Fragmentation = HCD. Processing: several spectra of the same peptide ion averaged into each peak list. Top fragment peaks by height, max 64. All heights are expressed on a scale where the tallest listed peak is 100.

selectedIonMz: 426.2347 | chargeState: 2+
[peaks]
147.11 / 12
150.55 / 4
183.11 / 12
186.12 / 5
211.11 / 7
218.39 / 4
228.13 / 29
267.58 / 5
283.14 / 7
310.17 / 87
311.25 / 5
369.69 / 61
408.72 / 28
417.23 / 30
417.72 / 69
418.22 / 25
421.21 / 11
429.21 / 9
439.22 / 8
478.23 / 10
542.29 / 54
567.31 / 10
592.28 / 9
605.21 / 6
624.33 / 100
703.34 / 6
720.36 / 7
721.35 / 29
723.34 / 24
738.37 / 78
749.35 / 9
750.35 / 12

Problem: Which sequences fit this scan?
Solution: {"LNGKEYK": "99%"}

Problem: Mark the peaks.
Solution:
624.33: y5+
310.17: y2+
738.37: y6+
417.72: precursor-NH3++
369.69: y6++
542.29: b5+
417.23: precursor-H2O++
228.13: b2+
721.35: y6-NH3+
418.22: precursor-NH3++ isotope
147.11: y1+
421.21: y3-H2O+
567.31: y4+
478.23: internal GKEY
429.21: internal NGKE
439.22: y3+
211.11: b2-NH3+
720.36: y6-H2O+
186.12: internal GK

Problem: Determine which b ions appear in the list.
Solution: b2 and b5.

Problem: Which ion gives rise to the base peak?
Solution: The peak at m/z 624.33 is the ion y5+, which here means the last 5 residues (GKEYK), charge 1+.

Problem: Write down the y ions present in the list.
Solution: y1, y2, y3, y4, y5 and y6.

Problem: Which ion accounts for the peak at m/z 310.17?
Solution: m/z 310.17, ion y2+, the last 2 residues (YK), charge 1+.